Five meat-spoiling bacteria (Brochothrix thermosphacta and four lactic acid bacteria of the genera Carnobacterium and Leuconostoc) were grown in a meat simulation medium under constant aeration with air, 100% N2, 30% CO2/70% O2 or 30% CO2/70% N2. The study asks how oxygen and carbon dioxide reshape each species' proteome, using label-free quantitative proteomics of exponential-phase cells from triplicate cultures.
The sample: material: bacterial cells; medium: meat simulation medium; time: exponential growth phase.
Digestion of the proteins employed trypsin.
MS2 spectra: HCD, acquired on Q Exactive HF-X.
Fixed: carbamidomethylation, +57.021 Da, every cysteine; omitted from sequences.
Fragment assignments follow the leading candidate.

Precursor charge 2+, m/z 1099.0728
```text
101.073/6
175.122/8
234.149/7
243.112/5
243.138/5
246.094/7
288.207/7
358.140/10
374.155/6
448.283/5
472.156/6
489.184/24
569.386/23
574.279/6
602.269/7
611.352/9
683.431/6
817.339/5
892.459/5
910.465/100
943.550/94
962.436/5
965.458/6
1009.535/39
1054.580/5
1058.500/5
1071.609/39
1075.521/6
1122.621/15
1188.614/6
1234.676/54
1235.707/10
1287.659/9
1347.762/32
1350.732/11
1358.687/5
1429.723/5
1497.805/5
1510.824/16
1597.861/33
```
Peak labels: 234.149 = y2+; 448.283 = y4+; 611.352 = y5+; 910.465 = y8+; 1009.535 = y9+; 1122.621 = y10+; 1235.707 = y11+; 1350.732 = y12+; 1497.805 = y13+; 243.138 = b2+; 962.436 = b9+; 1075.521 = b10+; 1188.614 = b11+; 892.459 = y8-H2O+; 1058.500 = b10-NH3+; 243.112 = QGG internal; 101.073 = imm(Q)
Candidates:
#1 IEQGGTNFDLIVPSDYTISK (confidence 0.99)
Modified residues: none
Mass error: +16.4 ppm
Share of listed intensity explained: 37%
Bond coverage: 10 of 19
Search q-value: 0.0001
Neutral mass: 2196.131 Da
Another precursor seems to contribute: MNQDISYLYQPYNPAILR (2+, m/z 1100.06): 175.122 = y1+; 246.094 = b2+; 288.207 = y2+; 374.155 = b3+; 489.184 = b4+; 569.386 = y5+; 602.269 = b5+; 683.431 = y6+; 943.550 = y8+; 965.458 = b8+; 1071.609 = y9+; 1234.676 = y10+; 1347.762 = y11+; 1510.824 = y12+; 1597.861 = y13+